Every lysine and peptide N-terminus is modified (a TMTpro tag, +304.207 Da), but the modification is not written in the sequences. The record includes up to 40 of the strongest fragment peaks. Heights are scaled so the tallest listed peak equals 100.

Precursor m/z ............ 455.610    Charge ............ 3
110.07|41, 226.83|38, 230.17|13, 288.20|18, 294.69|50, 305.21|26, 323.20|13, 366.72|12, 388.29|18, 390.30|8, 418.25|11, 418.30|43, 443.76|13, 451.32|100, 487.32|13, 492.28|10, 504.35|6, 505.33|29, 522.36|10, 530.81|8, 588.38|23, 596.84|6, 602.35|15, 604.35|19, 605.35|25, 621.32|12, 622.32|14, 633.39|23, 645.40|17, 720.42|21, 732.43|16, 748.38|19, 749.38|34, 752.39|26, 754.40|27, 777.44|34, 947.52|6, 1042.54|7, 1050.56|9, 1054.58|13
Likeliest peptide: LSQSGHK
Probability correct: 99%
Modifications: only the fixed ones | Chemical formula: C47[13C]14H103N13[15N]4O17 | Theoretical neutral mass: 1363.8069 Da | Matched intensity: 56% | Bond coverage: 6 of 6 | Order not fixed by the main ion series: none
Assignments: y1 = 451.32, y2++ = 294.69, b1 = 418.30, imm(H) = 110.07, b5 = 777.44, b2 = 505.33, cleaved tag = 305.21, y2 = 588.38, b3 = 633.39, b4 = 720.42, y3 = 645.40, y4 = 732.43, b2-H2O = 487.32, y3++ = 323.20, y4++ = 366.72, a1 = 390.30, y6 = 947.52

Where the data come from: Protease: trypsin. Mass spectrometer: Orbitrap Fusion Lumos.